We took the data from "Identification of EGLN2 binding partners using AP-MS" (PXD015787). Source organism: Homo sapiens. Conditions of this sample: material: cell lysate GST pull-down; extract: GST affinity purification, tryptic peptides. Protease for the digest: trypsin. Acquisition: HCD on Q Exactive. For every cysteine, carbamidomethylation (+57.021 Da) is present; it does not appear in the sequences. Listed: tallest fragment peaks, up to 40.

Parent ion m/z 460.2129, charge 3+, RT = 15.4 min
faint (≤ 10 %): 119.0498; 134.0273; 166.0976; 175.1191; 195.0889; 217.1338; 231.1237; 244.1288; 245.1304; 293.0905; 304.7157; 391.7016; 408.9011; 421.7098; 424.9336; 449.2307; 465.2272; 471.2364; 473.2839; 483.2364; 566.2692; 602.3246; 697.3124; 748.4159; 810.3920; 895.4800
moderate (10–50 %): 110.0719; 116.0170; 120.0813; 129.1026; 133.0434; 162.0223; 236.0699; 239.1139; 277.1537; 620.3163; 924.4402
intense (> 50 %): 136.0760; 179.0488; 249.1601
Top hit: YIADKHNMLGGC, probability 0.80
Neutral mass: 1377.617 Da
Fragment matches:
m/z 110.0719: H immonium
m/z 133.0434: C(cam) immonium
m/z 136.0760: Y immonium
m/z 179.0488: y1
m/z 236.0699: y2
m/z 244.1288: internal DK
m/z 245.1304: internal ML
m/z 249.1601: a2
m/z 277.1537: b2
m/z 293.0905: y3
m/z 421.7098: b7^2+